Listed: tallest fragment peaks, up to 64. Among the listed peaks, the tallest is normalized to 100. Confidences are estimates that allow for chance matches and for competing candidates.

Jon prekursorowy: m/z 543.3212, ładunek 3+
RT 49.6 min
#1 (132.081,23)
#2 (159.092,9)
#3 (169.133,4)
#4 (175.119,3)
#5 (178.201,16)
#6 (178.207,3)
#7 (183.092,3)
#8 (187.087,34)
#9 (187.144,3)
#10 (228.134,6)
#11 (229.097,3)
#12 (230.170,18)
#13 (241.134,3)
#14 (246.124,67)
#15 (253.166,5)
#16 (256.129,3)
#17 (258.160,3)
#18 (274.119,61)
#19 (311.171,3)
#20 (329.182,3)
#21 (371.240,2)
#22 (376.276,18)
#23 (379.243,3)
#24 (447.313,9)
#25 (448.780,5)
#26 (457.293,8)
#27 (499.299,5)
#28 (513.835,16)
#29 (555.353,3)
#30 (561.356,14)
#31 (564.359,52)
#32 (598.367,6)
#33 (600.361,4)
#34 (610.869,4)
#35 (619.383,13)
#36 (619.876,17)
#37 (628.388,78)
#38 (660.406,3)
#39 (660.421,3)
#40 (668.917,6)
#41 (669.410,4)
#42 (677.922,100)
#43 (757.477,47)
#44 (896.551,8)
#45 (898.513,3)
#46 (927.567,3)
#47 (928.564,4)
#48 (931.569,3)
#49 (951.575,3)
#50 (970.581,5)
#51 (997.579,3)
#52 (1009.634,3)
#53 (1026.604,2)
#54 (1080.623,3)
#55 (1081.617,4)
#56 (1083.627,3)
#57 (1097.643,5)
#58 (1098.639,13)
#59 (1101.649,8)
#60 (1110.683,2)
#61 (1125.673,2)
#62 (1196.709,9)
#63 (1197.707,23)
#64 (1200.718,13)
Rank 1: SWVQTLRPVNAK[TMT6plex]
Match confidence: firm, 99%
Modified residues: a TMT 6/10/11-plex tag on K12; Molecular formula: C71[13C]4H123N20[15N]O19; Intensity explained: 71%; Bond coverage: 10 of 11; Source protein: Tripeptidyl-peptidase 2 (Tpp2, Q64514); Order not fixed by the main ion series: S1-W2
Fragment ions: 376.276 = y1 +K[TMT6plex], 447.313 = y2 +A, 561.356 = y3 +N, 660.421 = y4 +V, 757.477 = y5 +P, 379.243 = y5^2+, 457.293 = y6^2+ +R, 513.835 = y7^2+ +L, 564.359 = y8^2+ +T, 628.388 = y9^2+ +Q, 677.922 = y10^2+ +V, 274.119 = b2 +SW, 896.551 = y6-NH3, 448.780 = y6-NH3^2+, 1009.634 = y7-NH3, 1110.683 = y8-NH3, 555.353 = y8-H2O^2+, 619.383 = y9-H2O^2+, 619.876 = y9-NH3^2+, 668.917 = y10-H2O^2+, 669.410 = y10-NH3^2+, 246.124 = a2, 228.134 = int(VQ), 311.171 = int(PVN), 329.182 = int(VQT), 371.240 = int(TLR), 499.299 = int(QTLR), 159.092 = immonium W, 230.170 = whole tag

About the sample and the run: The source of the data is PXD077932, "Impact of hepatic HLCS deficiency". Source species: Mus musculus. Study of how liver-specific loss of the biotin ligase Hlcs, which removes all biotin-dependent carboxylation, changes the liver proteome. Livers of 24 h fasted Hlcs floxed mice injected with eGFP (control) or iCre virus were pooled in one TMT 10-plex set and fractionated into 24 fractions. Sample conditions: run type: fraction series; material: liver; genotype: Hlcs floxed; time: 24 h fasted; tmt mix: eGFP-injected control and iCre-injected Hlcs liver knockout; fraction: 5. Digestion of the proteins employed trypsin. Mass spectrometer: Orbitrap Fusion Lumos. Fragmentation method: HCD.